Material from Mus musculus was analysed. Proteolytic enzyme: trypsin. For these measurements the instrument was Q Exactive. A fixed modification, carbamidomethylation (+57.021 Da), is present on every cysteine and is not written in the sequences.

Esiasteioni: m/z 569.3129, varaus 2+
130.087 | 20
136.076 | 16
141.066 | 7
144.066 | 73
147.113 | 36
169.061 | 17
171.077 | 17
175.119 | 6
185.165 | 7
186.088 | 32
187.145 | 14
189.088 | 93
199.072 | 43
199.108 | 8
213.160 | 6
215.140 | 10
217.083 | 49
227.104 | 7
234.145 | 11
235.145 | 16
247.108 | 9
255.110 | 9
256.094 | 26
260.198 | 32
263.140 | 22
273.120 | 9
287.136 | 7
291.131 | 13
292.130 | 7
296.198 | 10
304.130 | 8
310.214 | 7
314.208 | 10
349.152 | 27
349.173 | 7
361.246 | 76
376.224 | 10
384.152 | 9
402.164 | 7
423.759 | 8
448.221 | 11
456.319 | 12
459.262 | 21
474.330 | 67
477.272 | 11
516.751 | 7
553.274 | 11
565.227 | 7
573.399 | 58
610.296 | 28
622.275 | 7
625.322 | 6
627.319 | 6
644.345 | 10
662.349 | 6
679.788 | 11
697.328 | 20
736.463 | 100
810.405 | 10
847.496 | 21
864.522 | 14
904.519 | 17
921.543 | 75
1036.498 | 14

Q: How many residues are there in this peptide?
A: It has 10 residues.

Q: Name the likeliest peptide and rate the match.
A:
- DTGQYVLTLK (near certain)

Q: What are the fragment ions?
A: 147.113: y1 | 260.198: y2 | 361.246: y3 | 474.330: y4 | 573.399: y5 | 736.463: y6 | 864.522: y7 | 921.543: y8 | 217.083: b2 | 402.164: b4 | 565.227: b5 | 130.087: y1-NH3 | 456.319: y4-H2O | 847.496: y7-NH3 | 423.759: y7-H2O²⁺ | 904.519: y8-NH3 | 199.072: b2-H2O | 256.094: b3-H2O | 384.152: b4-H2O | 189.088: a2 | 186.088: int. GQ | 187.145: int. LT-CO | 215.140: int. LT | 235.145: int. YV-CO | 263.140: int. YV | 287.136: int. TGQ | 292.130: int. QY | 296.198: int. VLT-H2O | 314.208: int. VLT | 349.152: int. GQY | 376.224: int. YVL | 448.221: int. GQYV | 477.272: int. YVLT | 136.076: Y immonium
Probable second peptide in the scan: VLNASAIPEGQYIDSK (3+), giving 213.160: b2 | 234.145: y2 | 349.173: y3 | 625.322: y5 | 810.405: y7 | 1036.498: y9